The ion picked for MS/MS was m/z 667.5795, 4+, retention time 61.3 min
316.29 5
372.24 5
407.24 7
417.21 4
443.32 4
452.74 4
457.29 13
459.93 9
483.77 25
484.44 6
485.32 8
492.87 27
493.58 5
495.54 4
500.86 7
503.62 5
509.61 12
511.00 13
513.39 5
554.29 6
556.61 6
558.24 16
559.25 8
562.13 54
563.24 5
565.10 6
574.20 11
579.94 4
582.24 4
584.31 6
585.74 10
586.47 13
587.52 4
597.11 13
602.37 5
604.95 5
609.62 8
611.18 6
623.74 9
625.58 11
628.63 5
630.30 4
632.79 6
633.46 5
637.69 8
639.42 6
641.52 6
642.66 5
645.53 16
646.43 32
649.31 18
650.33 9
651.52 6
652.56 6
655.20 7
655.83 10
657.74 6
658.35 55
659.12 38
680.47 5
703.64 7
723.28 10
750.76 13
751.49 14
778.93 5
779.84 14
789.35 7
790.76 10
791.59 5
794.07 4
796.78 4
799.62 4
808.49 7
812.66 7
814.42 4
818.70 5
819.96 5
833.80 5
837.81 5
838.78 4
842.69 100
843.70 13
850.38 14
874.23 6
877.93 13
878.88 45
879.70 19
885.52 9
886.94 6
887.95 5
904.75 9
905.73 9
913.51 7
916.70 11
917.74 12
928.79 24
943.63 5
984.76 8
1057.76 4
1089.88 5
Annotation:
850.38  y(7)+
750.76  y(12)++
842.69  y(14)++
562.13  y(14)+++
877.93  y(15)++
585.74  y(15)+++
928.79  y(16)++
913.51  b(8)+
457.29  b(8)++
492.87  b(9)++
885.52  a(8)+
Interpretation: KGHYLNVTAPSPEEMYERAEFAK
Assignment confidence: secure
Not ruled out: none found
Elemental formula: C119H179N31O37S
Theoretical neutral mass: 2666.2799 Da
Share of listed intensity explained: 26%
Bonds covered: 5 of 22

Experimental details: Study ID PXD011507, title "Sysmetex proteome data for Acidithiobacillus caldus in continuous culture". organism=Acidithiobacillus caldus. Sample details: strain: DSM 8584; genome: GCF_000175575.2; setting: axenic continuous culture, 38 °C; medium: Mackintosh basal salt medium with 5 mM potassium tetrathionate, pH 2.0. Peptides were generated by digestion with trypsin. Note that the data were acquired on LTQ Orbitrap Elite with CID fragmentation. Fragment m/z values are accurate only to about 0.5.